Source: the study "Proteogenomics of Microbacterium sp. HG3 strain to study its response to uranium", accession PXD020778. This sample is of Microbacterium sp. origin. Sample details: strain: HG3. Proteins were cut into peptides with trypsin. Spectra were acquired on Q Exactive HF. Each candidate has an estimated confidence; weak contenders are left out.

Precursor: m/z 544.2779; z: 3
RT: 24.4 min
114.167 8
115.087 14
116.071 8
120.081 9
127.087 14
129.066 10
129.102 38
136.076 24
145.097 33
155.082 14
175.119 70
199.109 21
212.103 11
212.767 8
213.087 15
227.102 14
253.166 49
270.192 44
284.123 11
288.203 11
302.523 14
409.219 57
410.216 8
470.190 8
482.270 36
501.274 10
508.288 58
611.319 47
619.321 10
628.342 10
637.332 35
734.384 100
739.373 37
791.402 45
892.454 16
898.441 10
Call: LRPDEQTGPEVYAR
Conf.: very high
Theoretical neutral mass: 1629.8111 Da; Share of listed intensity explained: 78%; Bond coverage: 10 of 13; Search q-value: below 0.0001; Observed mass: 1629.812 Da
Annotated peaks: y(1) 175.12, y(3) 409.22, y(4) 508.29, y(5) 637.33, y(6) 734.38, y(7) 791.40, y(8) 892.45, b(2) 270.19, b(4) 482.27, b(5) 611.32, b(6) 739.37, y(5)-H2O 619.32, b(2)-NH3 253.17, b(2)-NH3²⁺ 127.09, int(GP) 155.08, int(PE-CO) 199.11, int(PD) 213.09, int(PE) 227.10, int(GPE) 284.12, int(PDEQ) 470.19, imm(Y) 136.08